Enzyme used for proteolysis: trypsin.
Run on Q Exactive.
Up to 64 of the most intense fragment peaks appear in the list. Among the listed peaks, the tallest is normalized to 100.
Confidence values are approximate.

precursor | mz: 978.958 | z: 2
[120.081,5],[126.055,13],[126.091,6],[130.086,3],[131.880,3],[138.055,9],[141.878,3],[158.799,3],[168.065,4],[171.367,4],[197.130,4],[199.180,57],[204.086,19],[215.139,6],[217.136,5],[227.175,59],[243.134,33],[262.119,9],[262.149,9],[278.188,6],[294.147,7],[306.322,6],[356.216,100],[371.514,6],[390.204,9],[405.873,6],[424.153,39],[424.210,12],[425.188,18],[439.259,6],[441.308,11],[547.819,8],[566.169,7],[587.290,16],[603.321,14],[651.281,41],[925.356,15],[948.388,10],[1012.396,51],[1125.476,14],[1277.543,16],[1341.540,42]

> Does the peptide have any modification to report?
Yes, this peptide has carbamidomethylation on C10 and oxidation on M15.

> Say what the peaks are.
294.147 y2, 425.188 y3, 651.281 y5, 925.356 y7, 1012.396 y8, 1125.476 y9, 1341.540 y11, 227.175 b2, 356.216 b3, 130.086 y1-NH3, 948.388 y8-CH4SO, 1277.543 y11-CH4SO, 199.180 a2, 215.139 internal LE-CO, 243.134 internal LE, 390.204 internal ELF, 120.081 immonium F

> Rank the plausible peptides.
  LLELFTDLSC(cam)NPEMM(ox)K (fairly confident)

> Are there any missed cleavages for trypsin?
It has none.